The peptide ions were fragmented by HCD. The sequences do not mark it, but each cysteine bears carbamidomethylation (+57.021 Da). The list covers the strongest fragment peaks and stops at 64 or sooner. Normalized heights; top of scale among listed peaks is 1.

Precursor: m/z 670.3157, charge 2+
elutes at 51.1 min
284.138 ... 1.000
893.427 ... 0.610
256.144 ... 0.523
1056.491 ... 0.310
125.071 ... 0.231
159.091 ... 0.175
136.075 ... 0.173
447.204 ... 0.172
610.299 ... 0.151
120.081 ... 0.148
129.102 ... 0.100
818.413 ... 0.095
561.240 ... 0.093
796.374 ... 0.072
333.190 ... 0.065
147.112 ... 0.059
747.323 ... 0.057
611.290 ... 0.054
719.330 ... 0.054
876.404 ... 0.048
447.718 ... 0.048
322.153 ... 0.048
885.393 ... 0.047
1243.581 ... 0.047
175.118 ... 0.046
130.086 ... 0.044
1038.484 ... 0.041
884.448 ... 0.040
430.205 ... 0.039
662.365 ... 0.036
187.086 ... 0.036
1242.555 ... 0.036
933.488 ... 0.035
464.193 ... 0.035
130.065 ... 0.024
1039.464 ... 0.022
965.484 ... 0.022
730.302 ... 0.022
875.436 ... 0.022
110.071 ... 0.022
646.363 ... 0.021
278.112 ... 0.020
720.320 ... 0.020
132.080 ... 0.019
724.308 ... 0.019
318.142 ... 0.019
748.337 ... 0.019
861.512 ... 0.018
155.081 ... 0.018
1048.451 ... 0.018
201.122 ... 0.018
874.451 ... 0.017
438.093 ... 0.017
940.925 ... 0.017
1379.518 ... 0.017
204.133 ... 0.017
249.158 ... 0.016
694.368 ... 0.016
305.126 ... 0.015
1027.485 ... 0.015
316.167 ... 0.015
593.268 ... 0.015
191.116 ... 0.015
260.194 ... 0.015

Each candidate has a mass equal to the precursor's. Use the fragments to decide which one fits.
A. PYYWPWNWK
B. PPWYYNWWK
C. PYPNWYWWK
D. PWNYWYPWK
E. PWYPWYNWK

Option E. Matches among the b and y ions: 3 for A, 4 for B, 3 for C, 7 for D and 9 for E.

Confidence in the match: near certain, 99%
Marked peaks:
284.14,b2
893.43,y6
256.14,a2
1056.49,y7
159.09,immonium W
136.08,immonium Y
447.20,b3
610.30,y4
129.10,y1-H2O
561.24,internal PWYN
796.37,y5
333.19,y2
147.11,y1
747.32,internal PWYNW
876.40,y6-NH3
130.09,y1-NH3
430.21,y3-NH3
1242.56,y8
464.19,internal WYN
1039.46,y7-NH3
278.11,internal YN
316.17,y2-NH3
593.27,y4-NH3